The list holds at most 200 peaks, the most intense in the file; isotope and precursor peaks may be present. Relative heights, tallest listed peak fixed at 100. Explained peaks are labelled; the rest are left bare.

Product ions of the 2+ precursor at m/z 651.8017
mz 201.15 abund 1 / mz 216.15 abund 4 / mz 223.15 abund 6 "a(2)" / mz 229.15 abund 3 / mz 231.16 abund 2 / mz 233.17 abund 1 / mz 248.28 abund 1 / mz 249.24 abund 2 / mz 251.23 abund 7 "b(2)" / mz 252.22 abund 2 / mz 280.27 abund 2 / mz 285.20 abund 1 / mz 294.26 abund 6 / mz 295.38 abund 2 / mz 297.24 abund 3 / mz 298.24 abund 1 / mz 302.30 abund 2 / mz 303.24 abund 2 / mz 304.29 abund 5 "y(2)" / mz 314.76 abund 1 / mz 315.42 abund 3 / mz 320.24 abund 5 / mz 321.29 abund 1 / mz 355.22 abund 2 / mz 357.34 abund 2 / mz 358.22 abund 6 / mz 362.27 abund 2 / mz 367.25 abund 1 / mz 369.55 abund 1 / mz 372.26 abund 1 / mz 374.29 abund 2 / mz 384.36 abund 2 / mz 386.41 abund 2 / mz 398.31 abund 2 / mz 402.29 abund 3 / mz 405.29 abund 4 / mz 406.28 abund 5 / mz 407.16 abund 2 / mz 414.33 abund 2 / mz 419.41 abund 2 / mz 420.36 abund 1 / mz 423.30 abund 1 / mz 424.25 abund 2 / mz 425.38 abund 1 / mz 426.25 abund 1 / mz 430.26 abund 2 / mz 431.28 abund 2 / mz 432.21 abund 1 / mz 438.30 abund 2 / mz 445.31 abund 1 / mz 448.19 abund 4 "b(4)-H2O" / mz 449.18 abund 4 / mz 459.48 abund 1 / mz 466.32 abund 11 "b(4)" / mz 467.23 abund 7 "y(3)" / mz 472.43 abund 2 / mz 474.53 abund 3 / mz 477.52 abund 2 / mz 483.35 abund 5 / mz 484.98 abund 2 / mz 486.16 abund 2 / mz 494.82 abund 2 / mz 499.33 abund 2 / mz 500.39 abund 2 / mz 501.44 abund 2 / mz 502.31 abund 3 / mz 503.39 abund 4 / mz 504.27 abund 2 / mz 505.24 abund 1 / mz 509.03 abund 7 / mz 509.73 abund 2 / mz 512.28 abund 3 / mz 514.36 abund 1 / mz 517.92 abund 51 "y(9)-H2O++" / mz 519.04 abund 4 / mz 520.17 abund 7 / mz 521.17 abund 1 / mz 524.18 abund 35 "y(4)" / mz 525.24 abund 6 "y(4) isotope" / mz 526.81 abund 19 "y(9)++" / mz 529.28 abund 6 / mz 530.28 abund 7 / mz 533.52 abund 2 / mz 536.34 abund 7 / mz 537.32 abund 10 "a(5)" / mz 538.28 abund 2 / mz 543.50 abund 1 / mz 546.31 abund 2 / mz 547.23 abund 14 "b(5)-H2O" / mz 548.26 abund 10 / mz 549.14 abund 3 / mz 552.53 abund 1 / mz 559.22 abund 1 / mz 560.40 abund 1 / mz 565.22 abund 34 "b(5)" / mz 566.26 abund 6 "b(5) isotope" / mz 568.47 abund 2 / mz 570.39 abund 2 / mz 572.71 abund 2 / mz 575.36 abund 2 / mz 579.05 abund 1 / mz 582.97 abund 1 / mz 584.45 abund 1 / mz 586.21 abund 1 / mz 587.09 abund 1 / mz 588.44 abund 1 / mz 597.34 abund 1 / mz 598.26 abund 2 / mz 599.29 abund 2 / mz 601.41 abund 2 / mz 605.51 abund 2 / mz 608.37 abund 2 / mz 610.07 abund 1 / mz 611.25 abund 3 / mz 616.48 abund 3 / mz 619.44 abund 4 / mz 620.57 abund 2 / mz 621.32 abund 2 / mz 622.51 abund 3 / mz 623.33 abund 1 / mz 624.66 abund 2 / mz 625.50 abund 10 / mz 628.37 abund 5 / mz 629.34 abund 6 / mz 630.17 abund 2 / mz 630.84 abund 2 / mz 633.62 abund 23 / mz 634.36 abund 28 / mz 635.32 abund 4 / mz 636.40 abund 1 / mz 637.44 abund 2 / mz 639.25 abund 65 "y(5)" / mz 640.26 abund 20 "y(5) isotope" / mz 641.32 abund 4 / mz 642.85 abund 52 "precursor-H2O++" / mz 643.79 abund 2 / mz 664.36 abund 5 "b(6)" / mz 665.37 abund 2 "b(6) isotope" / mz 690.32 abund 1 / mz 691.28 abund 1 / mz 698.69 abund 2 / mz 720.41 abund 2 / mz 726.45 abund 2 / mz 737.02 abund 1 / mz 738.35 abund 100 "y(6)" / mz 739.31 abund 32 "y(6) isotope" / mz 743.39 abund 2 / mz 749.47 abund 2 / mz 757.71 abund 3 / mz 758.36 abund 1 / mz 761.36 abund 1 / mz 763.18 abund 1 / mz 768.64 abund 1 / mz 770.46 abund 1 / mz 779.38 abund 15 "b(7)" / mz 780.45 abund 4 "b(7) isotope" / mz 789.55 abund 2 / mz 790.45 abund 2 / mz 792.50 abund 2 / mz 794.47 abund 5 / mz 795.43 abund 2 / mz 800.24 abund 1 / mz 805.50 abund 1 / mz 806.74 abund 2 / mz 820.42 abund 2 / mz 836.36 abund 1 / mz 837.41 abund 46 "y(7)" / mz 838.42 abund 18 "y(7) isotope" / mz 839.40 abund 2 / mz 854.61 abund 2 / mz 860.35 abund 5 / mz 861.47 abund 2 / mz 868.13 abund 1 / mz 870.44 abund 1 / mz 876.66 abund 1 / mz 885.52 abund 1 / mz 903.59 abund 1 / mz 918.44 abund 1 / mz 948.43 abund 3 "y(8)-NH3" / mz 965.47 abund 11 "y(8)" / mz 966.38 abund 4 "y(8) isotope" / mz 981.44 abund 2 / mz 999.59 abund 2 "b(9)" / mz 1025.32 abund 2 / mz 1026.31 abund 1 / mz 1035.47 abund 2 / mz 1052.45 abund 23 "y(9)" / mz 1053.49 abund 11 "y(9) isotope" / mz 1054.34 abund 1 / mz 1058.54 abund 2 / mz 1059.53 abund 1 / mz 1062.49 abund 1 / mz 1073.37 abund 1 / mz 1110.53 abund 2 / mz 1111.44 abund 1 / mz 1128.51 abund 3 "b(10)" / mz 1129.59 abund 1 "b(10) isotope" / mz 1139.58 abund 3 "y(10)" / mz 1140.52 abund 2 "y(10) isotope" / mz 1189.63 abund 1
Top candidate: YSSQVVDGYER (confident, 99%)
PTMs: none | Theoretical neutral mass: 1301.5888 Da | Precursor error: +0.0 ppm | Backbone bonds with an ion: 10 of 10 | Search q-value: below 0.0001 | Measured neutral mass: 1301.589 Da | Order not fixed by the main ion series: none

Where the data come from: Species in the dataset: Bathymodiolus thermophilus and Bathymodiolus azoricus. Sample details: material: gill tissue. The protein sample was treated with trypsin for digestion. Fragments were measured at unit resolution, so match them within 0.5 m/z.